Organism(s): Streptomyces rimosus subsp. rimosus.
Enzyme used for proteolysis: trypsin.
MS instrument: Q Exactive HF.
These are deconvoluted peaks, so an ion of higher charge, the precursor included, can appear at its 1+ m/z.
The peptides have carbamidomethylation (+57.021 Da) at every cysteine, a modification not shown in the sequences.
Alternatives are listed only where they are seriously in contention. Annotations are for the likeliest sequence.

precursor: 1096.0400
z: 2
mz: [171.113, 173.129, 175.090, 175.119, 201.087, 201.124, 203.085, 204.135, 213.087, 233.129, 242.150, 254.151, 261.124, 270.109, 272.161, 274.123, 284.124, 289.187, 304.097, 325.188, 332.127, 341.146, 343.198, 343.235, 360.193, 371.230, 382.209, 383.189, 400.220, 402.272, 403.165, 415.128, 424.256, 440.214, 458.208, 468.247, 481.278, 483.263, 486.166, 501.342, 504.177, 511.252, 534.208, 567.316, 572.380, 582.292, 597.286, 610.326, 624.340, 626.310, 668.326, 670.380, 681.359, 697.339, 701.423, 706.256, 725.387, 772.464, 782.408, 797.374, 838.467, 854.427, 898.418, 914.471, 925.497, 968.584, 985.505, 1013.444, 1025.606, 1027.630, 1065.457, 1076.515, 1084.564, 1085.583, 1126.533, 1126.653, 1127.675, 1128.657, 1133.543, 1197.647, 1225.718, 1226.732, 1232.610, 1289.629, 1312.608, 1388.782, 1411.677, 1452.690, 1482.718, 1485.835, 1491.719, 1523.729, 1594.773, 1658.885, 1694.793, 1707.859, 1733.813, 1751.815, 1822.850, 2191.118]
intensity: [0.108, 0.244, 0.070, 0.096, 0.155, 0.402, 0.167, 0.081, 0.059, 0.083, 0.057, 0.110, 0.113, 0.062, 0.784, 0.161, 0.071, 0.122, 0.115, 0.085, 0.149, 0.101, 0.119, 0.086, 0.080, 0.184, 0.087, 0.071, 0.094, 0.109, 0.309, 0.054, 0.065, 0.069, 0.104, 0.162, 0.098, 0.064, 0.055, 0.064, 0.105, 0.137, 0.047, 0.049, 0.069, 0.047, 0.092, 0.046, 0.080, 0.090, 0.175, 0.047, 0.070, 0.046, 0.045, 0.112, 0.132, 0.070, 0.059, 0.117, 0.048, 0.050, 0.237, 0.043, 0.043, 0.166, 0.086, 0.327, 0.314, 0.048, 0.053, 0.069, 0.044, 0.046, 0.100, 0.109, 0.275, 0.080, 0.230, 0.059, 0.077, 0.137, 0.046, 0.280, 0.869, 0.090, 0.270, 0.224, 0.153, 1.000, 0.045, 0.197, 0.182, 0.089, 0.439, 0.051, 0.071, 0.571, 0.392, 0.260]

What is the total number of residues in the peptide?
The peptide has 22 residues.

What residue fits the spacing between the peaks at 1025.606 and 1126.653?
The observed gap, 101.047, agrees with the residue mass of threonine (T), 101.048.

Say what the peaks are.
{"a2": 175.090, "y2-17": 201.124, "b2": 203.085, "internal GPV": 254.151, "internal GDP": 270.109, "y3-17": 272.161, "b3": 274.123, "y3": 289.187, "internal MGD": 304.097, "internal GPVA": 325.188, "internal MAE": 332.127, "internal PYV": 360.193, "y4": 402.272, "b4": 403.165, "internal PVAEA": 468.247, "y5": 501.342, "b5": 534.208, "internal PVAEAV": 567.316, "y6": 572.380, "y7": 701.423, "b7": 706.256, "y8": 772.464, "y10": 968.584, "y11": 1025.606, "y12": 1126.653, "y13": 1225.718, "y14": 1388.782, "y15": 1485.835}

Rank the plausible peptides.
AMAEMGDPYVTGPVAEAVIAAK
Estimated confidence: firm, 99%
Lower-ranked matches: none in contention

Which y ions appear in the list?
y3, y4, y5, y6, y7, y8, y10, y11, y12, y13, y14 and y15.